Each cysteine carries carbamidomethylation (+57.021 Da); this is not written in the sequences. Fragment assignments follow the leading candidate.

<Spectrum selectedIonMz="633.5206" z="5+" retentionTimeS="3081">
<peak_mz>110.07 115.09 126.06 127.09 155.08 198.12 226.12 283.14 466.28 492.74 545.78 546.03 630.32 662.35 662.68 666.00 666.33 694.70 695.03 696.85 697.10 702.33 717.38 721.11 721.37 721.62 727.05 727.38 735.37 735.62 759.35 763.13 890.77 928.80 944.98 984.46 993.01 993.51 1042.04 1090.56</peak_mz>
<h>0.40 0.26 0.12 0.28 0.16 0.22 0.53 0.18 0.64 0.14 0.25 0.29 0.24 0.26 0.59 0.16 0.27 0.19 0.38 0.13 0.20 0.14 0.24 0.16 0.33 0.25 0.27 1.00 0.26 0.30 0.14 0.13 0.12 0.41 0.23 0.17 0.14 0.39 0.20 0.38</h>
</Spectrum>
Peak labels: 466.28 [y4] | 717.38 [y7 +GGH] | 944.98 [y18(2+)] | 630.32 [y18(3+)] | 993.51 [y19(2+) +P] | 662.68 [y19(3+)] | 1042.04 [y20(2+) +P] | 695.03 [y20(3+)] | 1090.56 [y21(2+) +P] | 727.38 [y21(3+)] | 928.80 [y27(3+)] | 226.12 [b2 +PQ] | 283.14 [b3 +G] | 984.46 [b10] | 492.74 [b10(2+)] | 666.00 [b20(3+)] | 198.12 [a2] | 127.09 [int. GP-CO] | 155.08 [int. GP] | 110.07 [H immonium] | 666.33 [b20(3+) isotope]
Top candidate: PQGPPQQGGHPPPPQGRPQGPPQQ(+0.98)GGHPRPP
Probability correct: 0.25
Other contenders: PQGPPQQGGHPPPPQGRPQGPPQ(+0.98)QGGHPRPP (confidence 0.25); PQGPPQQGGHPPPPQ(+0.98)GRPQGPPQQGGHPRPP (confidence 0.20); PQGPPQQGGHPPPPQGRPQ(+0.98)GPPQQGGHPRPP (confidence 0.15)
Too few site-determining ions to place the modification firmly.
From protein: Salivary acidic proline-rich phosphoprotein 1/2 (PRH1, P02810); Species: Homo sapiens

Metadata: organism=Homo sapiens. Sample details: material: stimulated saliva; extract: LysC and trypsin digest; method: nano-LC C18 reversed phase, Q Exactive HF, top12 DDA HCD. Which fragmentation method? HCD.